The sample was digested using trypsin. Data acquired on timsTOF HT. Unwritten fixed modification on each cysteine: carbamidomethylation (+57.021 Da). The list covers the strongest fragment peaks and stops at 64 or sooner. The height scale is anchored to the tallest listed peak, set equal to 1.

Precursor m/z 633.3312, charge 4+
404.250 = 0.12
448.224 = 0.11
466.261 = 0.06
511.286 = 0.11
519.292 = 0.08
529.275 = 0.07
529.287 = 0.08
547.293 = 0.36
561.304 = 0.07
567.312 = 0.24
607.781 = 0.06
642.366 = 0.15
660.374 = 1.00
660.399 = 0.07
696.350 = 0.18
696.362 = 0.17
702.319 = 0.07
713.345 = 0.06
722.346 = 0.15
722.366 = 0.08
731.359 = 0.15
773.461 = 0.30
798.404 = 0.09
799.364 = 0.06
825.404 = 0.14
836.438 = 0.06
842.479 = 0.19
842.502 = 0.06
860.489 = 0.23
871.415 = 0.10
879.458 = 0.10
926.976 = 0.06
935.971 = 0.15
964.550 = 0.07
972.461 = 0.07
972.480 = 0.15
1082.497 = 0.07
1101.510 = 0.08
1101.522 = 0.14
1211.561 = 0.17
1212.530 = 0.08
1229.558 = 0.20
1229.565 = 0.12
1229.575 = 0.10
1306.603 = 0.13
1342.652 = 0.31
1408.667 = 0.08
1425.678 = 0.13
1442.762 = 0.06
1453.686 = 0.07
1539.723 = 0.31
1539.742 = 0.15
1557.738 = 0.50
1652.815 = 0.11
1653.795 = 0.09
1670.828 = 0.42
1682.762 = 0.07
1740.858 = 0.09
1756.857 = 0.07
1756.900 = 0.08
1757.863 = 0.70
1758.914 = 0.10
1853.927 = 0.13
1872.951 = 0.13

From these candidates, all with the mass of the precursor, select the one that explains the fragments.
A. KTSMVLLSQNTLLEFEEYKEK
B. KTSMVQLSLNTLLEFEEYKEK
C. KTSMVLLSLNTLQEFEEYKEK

Which one? C, KTSMVLLSLNTLQEFEEYKEK. Compare the matched b and y ions: 14 for A, 8 for B and 18 for C.

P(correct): 99%
Peaks accounted for: 660.374: b6, 1757.863: y14, 1557.738: y12, 1670.828: y13, 547.293: b5, 1342.652: y10, 773.461: b7, 567.312: y4, 860.489: b8, 842.479: b8-H2O, 1211.561: y9-H2O, 696.362: y5, 1539.742: y12-H2O, 642.366: b6-H2O, 722.346: y11 2+, 935.971: y15 2+, 825.404: y6, 1425.678: y11-H2O, 1853.927: y15-NH3, 1229.565: y9, 404.250: y3, 1652.815: y13-H2O, 448.224: b4, 1740.858: y14-NH3, 1653.795: y13-NH3, 1101.510: y8, 1212.530: y9-NH3, 529.275: b5-H2O, 972.461: y7, 926.976: y15-H2O 2+, 713.345: y11-H2O 2+